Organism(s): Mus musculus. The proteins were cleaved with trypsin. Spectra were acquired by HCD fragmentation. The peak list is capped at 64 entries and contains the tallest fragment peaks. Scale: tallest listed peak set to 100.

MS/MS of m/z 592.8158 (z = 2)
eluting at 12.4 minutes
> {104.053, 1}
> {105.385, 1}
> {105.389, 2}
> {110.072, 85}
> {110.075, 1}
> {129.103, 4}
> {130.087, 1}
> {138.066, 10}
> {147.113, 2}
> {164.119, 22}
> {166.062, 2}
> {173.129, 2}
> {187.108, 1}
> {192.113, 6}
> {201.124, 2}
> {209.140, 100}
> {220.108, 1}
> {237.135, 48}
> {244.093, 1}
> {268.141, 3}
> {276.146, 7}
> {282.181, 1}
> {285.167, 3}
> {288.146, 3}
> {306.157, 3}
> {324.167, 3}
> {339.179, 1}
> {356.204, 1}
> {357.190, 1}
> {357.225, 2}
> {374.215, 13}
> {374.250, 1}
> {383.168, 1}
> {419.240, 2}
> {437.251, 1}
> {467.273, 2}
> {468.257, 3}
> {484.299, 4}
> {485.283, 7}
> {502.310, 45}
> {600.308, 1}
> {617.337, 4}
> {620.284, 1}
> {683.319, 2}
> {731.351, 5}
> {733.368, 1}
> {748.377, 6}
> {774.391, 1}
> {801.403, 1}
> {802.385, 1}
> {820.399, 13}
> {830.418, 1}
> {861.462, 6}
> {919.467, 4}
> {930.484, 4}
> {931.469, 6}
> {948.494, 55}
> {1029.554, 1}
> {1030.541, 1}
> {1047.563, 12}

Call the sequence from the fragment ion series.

The precursor has m/z 592.8158 and charge 2+, which gives a neutral mass of 1183.617 Da.

From a start of water plus a proton (19.018), the y ions read from the C-terminal end:
y1 147.113: +128.095 = K
y3 374.250: +227.137 = a gap that may be A + R, or L/I + N, or Q + V (this step gives no order)
y4 502.310: +128.060 = Q
y5 617.337: +115.027 = D
y6 748.377: +131.040 = M
y7 861.462: +113.085 = L/I
y8 948.494: +87.032 = S
y9 1047.563: +99.069 = V
Step from the final y ion to the whole peptide (MH+): 137.06 = H

For the b series, read from the N-terminus and start from a proton (1.007):
b2 237.135: +236.128 = a gap that may be H + V (this step gives no order)
b3 324.167: +87.032 = S
b4 437.251: +113.084 = L/I
b6 683.319: +246.068 = a gap that may be D + M (this step gives no order)

These steps get as far as HVSLMDQ(227.137 Da)K, leaving the gaps open. L = Leu or Ile.

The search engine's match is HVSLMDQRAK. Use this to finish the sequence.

RA accounts for the 227.137 gap (calc. 227.138).
Whole peptide: calculated 1183.613 Da, measured 1183.617.

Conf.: almost certain
Labelled peaks: imm(M) 104.05, imm(H) 110.07, y1-H2O 129.10, y1-NH3 130.09, y1 147.11, int(VS) 187.11, y2-NH3 201.12, a2 209.14, b2 237.14, int(DQ) 244.09, int(QR) 285.17, b3-H2O 306.16, b3 324.17, int(QRA) 356.20, y3-NH3 357.23, y3 374.25, b4-H2O 419.24, b4 437.25, y4-H2O 484.30, y4-NH3 485.28, y4 502.31, y5-NH3 600.31, y5 617.34, b6 683.32, y6-NH3 731.35, y6 748.38, y7 861.46, y8-H2O 930.48, y8-NH3 931.47, y8 948.49, y9-H2O 1029.55, y9-NH3 1030.54, y9 1047.56